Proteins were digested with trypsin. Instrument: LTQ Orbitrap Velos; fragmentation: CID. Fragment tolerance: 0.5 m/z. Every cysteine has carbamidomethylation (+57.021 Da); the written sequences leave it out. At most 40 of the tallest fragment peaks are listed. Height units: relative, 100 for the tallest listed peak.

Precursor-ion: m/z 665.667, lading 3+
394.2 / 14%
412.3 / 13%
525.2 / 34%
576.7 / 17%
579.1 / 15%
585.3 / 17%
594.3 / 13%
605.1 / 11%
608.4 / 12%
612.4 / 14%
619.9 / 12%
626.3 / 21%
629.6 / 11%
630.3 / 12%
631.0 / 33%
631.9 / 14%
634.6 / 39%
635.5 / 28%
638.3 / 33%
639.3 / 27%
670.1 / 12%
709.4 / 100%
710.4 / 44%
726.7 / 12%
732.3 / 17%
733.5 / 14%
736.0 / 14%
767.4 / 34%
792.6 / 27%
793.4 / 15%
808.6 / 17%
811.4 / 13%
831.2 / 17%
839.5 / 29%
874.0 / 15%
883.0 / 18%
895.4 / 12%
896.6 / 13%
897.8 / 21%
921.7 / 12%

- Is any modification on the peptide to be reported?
  Yes, a heavy SILAC label on K8 and a heavy SILAC label on K19.

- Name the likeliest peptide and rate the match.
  {"DDSGSGSK(+8)TEQSVALLEQK(+8)": "99%"}

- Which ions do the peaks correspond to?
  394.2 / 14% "y3-H2O"
412.3 / 13% "y3"
525.2 / 34% "y4"
576.7 / 17% "y10(2+)"
579.1 / 15% "n/a"
585.3 / 17% "n/a"
594.3 / 13% "b12(2+)"
605.1 / 11% "n/a"
608.4 / 12% "n/a"
612.4 / 14% "n/a"
619.9 / 12% "n/a"
626.3 / 21% "n/a"
629.6 / 11% "n/a"
630.3 / 12% "n/a"
631.0 / 33% "n/a"
631.9 / 14% "n/a"
634.6 / 39% "n/a"
635.5 / 28% "n/a"
638.3 / 33% "y5"
639.3 / 27% "n/a"
670.1 / 12% "n/a"
709.4 / 100% "y6"
710.4 / 44% "y6 isotope"
726.7 / 12% "n/a"
732.3 / 17% "n/a"
733.5 / 14% "n/a"
736.0 / 14% "b15(2+)"
767.4 / 34% "y14(2+)"
792.6 / 27% "b16(2+)"
793.4 / 15% "n/a"
808.6 / 17% "y7"
811.4 / 13% "n/a"
831.2 / 17% "n/a"
839.5 / 29% "y16(2+)"
874.0 / 15% "n/a"
883.0 / 18% "y17(2+)"
895.4 / 12% "y8"
896.6 / 13% "n/a"
897.8 / 21% "n/a"
921.7 / 12% "n/a"